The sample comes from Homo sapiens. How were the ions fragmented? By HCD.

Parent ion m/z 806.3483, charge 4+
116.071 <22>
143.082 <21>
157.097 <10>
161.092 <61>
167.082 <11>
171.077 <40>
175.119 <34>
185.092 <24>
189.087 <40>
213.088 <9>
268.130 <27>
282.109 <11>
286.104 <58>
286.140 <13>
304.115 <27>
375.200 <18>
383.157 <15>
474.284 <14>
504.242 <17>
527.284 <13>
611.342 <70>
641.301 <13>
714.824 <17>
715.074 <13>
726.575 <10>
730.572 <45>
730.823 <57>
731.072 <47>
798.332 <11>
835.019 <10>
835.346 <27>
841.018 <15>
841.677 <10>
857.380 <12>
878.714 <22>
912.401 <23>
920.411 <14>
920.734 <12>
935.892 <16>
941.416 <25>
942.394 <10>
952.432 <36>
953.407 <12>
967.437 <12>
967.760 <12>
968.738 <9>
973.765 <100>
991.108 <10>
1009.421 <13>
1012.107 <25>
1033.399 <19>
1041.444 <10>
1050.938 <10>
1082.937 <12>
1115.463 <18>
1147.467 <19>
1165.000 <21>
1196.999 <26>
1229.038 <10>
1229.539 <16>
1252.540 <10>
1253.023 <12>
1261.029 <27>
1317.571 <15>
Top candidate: TSDPSTLQVEMFC(+57.02)QREAERC(+57.02)TGASWQ(+0.98)F (prob. 0.60); else TSDPSTLQVEMFC(+57.02)Q(+0.98)REAERC(+57.02)TGASWQF (prob. 0.30)
Same sequence; the site is what is uncertain.
Species: Homo sapiens | Neutral mass: 3221.364 Da
Annotation, assuming the first:
116.071 <22> "?"
143.082 <21> "?"
157.097 <10> "PS-CO internal"
161.092 <61> "a2"
167.082 <11> "PS-H2O internal"
171.077 <40> "b2-H2O"
175.119 <34> "?"
185.092 <24> "PS internal"
189.087 <40> "b2"
213.088 <9> "DP internal"
268.130 <27> "PST-H2O internal"
282.109 <11> "?"
286.104 <58> "b3-H2O"
286.140 <13> "PST internal"
304.115 <27> "b3"
375.200 <18> "?"
383.157 <15> "b4-H2O"
474.284 <14> "?"
504.242 <17> "?"
527.284 <13> "?"
611.342 <70> "?"
641.301 <13> "?"
714.824 <17> "?"
715.074 <13> "?"
726.575 <10> "?"
730.572 <45> "y24^4"
730.823 <57> "y24^4 M+1"
731.072 <47> "y24^4 M+2"
798.332 <11> "y19^3"
835.019 <10> "?"
835.346 <27> "?"
841.018 <15> "y20^3"
841.677 <10> "?"
857.380 <12> "?"
878.714 <22> "y21^3"
912.401 <23> "y22^3"
920.411 <14> "?"
920.734 <12> "?"
935.892 <16> "?"
941.416 <25> "y23^3"
942.394 <10> "?"
952.432 <36> "?"
953.407 <12> "?"
967.437 <12> "?"
967.760 <12> "?"
968.738 <9> "?"
973.765 <100> "y24^3"
991.108 <10> "?"
1009.421 <13> "?"
1012.107 <25> "y25^3"
1033.399 <19> "?"
1041.444 <10> "?"
1050.938 <10> "?"
1082.937 <12> "y17^2"
1115.463 <18> "?"
1147.467 <19> "y18^2"
1165.000 <21> "?"
1196.999 <26> "y19^2"
1229.038 <10> "?"
1229.539 <16> "?"
1252.540 <10> "y20-NH3^2"
1253.023 <12> "?"
1261.029 <27> "y20^2"
1317.571 <15> "y21^2"